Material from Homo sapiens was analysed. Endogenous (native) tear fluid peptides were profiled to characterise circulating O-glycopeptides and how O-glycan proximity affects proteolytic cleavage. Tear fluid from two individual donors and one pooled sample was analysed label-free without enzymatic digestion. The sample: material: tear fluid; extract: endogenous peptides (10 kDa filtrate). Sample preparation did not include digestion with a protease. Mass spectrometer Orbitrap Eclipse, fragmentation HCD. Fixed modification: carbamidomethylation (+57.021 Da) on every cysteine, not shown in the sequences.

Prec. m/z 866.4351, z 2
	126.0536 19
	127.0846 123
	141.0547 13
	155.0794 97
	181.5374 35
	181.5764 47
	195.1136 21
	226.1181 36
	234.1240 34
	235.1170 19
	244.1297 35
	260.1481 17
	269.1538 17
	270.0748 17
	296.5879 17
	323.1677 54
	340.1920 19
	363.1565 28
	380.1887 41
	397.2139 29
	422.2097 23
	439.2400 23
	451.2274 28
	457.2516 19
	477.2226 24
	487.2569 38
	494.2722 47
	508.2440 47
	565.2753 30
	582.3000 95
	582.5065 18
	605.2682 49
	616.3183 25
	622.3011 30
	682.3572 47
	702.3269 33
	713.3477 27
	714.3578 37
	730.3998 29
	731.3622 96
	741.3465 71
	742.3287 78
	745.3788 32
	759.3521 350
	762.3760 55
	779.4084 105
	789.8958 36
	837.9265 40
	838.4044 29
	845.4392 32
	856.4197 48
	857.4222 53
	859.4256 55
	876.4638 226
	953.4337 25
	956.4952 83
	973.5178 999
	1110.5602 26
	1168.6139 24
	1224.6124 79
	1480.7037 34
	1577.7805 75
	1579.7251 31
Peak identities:
y2 244.1297
y4 457.2516
y6 682.3572
y7 779.4084
y8 876.4638
y9 973.5178
y9(2+) 487.2569
y10 1110.5602
y12 1224.6124
y14 1480.7037
y15 1577.7805
y16(2+) 837.9265
b2 155.0794
b4 380.1887
b5 508.2440
b6 565.2753
b7 622.3011
b8 759.3521
b9 856.4197
b10 953.4337
b10(2+) 477.2226
y2-H2O 226.1181
y4-H2O 439.2400
y7-NH3 762.3760
y8-NH3 859.4256
y9-NH3 956.4952
b3-H2O 234.1240
b7-NH3 605.2682
b8-H2O 741.3465
b8-NH3 742.3287
b9-H2O 838.4044
a2 127.0846
parent-H2O(2+) 857.4222
internal PP 195.1136
internal HP 235.1170
internal PPQ 323.1677
internal PPQQ 451.2274
Proposed peptides:
#1 GPPQQGGHPPPPQGRPQ (near certain, 99%)
Formula: C75H114N26O22 | Monoisotopic mass: 1730.8601 Da | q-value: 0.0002 | Protein: Salivary acidic proline-rich phosphoprotein 1/2 (PRH1, P02810) | Residues: 93-109 | Protein's organism: Homo sapiens | Stretches of unproven order: P12-Q13, G14-R15, P16-Q17